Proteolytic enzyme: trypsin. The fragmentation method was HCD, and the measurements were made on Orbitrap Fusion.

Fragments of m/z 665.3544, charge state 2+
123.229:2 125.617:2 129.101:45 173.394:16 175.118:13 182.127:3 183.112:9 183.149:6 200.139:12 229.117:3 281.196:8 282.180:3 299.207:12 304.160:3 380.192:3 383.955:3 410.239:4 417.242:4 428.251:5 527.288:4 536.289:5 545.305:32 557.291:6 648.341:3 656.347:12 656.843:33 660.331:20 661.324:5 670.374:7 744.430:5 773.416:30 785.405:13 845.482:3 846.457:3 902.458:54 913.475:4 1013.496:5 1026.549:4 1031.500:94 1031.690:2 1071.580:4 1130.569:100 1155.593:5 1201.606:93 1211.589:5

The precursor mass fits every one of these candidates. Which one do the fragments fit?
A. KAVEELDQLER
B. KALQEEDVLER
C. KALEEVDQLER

Final answer: A, KAVEELDQLER. Matches (b and y ions) = 19 for A, 9 for B and 13 for C.

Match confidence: confident
Identified fragments:
m/z 175.118: y1
m/z 304.160: y2
m/z 417.242: y3
m/z 545.305: y4
m/z 660.331: y5
m/z 773.416: y6
m/z 902.458: y7
m/z 1031.500: y8
m/z 1130.569: y9
m/z 1201.606: y10
m/z 200.139: b2
m/z 299.207: b3
m/z 428.251: b4
m/z 557.291: b5
m/z 670.374: b6
m/z 785.405: b7
m/z 913.475: b8
m/z 1026.549: b9
m/z 1155.593: b10
m/z 527.288: y4-H2O
m/z 1013.496: y8-H2O
m/z 182.127: b2-H2O
m/z 183.112: b2-NH3
m/z 281.196: b3-H2O
m/z 282.180: b3-NH3
m/z 410.239: b4-H2O
m/z 656.347: precursor-H2O^2
m/z 656.843: precursor-NH3^2
m/z 229.117: int. VE